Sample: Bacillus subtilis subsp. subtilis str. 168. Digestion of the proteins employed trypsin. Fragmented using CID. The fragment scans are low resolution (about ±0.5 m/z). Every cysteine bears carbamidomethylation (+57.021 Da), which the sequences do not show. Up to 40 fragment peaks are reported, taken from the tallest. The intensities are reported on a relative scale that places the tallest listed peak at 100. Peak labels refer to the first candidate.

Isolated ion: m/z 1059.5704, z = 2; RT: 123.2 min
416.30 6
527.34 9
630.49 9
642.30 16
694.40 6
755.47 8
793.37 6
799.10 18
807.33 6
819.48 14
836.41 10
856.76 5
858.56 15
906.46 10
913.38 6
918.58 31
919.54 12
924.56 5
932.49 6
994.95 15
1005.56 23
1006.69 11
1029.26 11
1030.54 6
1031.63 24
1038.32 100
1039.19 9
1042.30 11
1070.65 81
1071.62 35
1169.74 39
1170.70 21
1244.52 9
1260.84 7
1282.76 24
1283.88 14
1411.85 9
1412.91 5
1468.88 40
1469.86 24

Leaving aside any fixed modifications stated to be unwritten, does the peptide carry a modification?
Yes. The peptide carries the following: carbamylation on the N-terminus.

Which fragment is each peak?
416.30 (y4), 630.49 (y6 +TI), 858.56 (y8 +EV), 1070.65 (y10 +PD), 1169.74 (y11 +V), 1282.76 (y12 +L), 1411.85 (y13 +E), 1468.88 (y14 +G), 799.10 (y15^2+ +K), 856.76 (y16^2+ +D), 913.38 (y17^2+ +I), 836.41 (b7), 1260.84 (b11), 819.48 (b7-17), 932.49 (b8-17), 1030.54 (b9-18), 1031.63 (b9-17), 1071.62 (y10 isotope), 1170.70 (y11 isotope), 1283.88 (y12 isotope), 1412.91 (y13 isotope), 1469.86 (y14 isotope)

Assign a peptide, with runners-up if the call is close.
[+43.0058]-SYIDKGELVPDEVTIGIVK (prob. 85%); alternatively something else (prob. 15%)